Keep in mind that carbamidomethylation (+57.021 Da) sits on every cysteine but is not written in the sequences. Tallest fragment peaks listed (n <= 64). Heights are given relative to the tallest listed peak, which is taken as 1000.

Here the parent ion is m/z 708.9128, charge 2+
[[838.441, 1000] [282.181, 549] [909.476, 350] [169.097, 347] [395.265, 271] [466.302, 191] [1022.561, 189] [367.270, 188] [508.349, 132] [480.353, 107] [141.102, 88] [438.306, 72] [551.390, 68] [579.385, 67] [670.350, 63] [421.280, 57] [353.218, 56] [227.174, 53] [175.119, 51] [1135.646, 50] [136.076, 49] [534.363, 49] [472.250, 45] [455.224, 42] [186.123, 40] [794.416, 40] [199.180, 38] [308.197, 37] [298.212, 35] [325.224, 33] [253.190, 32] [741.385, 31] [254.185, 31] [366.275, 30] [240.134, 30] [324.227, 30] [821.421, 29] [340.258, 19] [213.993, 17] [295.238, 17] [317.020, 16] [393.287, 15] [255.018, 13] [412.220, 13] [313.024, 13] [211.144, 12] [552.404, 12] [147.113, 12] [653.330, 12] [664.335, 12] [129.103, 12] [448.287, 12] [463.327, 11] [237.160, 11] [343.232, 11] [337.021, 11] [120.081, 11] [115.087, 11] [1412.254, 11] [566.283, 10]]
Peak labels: {"175.119": "y1+", "472.250": "y4+", "670.350": "y6+", "741.385": "y7+", "838.441": "y8+", "909.476": "y9+", "1022.561": "y10+", "1135.646": "y11+", "169.097": "b2+", "282.181": "b3+", "395.265": "b4+", "508.349": "b5+", "579.385": "b6+", "455.224": "y4-NH3+", "653.330": "y6-NH3+", "821.421": "y8-NH3+", "141.102": "a2+", "254.185": "a3+", "367.270": "a4+", "480.353": "a5+", "551.390": "a6+", "199.180": "internal LL-CO", "227.174": "internal LL", "240.134": "internal APA", "298.212": "internal ALL", "340.258": "internal LLL", "353.218": "internal LAPA"}
Best match: PALLLAPAPTPAER
Est. probability: 99%
Molecular formula: C65H109N17O18
Calculated monoisotopic mass: 1415.8136 Da
Error: -1.8 ppm
Intensity explained: 81%
Backbone bonds with an ion: 9 of 13
From protein: Zinc finger protein 219 (ZNF219, Q9P2Y4)
Protein positions: 359-372
Residues whose order the peaks leave open: P1-A2, P9-T10, P11-E13

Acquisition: The sample was obtained from Homo sapiens. Tandem mass spectra were obtained by HCD.